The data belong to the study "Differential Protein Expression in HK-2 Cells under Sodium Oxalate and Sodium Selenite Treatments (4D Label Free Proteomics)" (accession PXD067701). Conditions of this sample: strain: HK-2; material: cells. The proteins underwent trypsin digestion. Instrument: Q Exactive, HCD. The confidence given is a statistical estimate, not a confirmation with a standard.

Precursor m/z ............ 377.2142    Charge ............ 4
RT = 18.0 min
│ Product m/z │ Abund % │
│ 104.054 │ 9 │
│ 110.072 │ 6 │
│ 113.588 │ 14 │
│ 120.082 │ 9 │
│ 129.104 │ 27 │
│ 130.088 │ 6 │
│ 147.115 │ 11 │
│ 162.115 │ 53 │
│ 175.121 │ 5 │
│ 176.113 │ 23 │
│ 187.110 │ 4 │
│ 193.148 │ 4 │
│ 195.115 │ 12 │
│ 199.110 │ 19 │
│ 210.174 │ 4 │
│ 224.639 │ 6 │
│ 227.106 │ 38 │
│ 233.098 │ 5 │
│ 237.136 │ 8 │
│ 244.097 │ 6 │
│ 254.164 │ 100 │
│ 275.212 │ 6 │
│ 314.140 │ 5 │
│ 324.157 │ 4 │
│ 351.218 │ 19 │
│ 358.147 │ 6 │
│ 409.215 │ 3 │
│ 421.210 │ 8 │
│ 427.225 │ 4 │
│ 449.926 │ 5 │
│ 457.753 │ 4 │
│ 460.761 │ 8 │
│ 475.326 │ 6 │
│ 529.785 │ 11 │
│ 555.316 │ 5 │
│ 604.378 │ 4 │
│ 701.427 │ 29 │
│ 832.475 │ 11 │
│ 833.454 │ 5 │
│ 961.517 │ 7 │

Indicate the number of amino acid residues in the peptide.
13 residues long.

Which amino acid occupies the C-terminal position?
Lysine, written K.

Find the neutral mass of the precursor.
That works out to 1504.828 Da: (m/z − 1.00728) × 4.

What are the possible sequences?
RPPPPEMPESLKK - 99%

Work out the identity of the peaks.
104.05: Imm-M, 129.10: y1-H2O, 130.09: y1-NH3, 147.12: y1, 176.11: b3++, 195.12: int PP, 199.11: int PE-CO, 224.64: b4++, 227.11: int PE, 237.14: b2-NH3, 254.16: b2, 275.21: y2, 314.14: int PES, 324.16: int PPE, 351.22: b3, 358.15: int PEM, 421.21: int PPPE, 427.23: int PESL, 475.33: y4, 529.79: y9++, 604.38: y5, 701.43: y6, 832.48: y7, 961.52: y8